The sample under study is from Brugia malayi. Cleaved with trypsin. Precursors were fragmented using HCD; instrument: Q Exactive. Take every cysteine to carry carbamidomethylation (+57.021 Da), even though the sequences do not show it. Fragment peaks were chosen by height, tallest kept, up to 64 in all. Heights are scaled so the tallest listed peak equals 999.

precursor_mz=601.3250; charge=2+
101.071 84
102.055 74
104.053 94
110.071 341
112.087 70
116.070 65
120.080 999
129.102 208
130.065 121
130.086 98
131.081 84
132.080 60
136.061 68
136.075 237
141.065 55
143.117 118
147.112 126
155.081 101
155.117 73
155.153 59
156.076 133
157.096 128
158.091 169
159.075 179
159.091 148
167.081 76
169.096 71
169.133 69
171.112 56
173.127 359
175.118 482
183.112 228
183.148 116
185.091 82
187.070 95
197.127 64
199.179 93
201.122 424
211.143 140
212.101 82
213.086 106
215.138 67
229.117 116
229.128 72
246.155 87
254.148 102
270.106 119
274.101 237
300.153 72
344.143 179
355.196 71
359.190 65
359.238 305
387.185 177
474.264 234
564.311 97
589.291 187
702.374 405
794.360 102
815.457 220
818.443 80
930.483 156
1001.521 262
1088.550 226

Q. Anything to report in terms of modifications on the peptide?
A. Negative.

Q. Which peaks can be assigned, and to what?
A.
mz,ion
175.118,y1
246.155,y2
359.238,y3
474.264,y4
589.291,y5
702.374,y6
815.457,y7
930.483,y8
1001.521,y9
1088.550,y10
201.122,b2
387.185,b4
158.091,y1-NH3
229.128,y2-NH3
183.112,b2-H2O
254.148,b3-H2O
173.127,a2
359.190,a4
131.081,int(SA-CO)
141.065,int(SA-H2O)
159.075,int(SA)
187.070,int(AD)
229.117,int(DI)
274.101,int(SAD)
300.153,int(ADI)
344.143,int(LDD)
112.087,immonium R-NH3

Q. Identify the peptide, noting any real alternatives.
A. ISADILDDIAR
P(correct): 0.99

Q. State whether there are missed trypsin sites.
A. None present.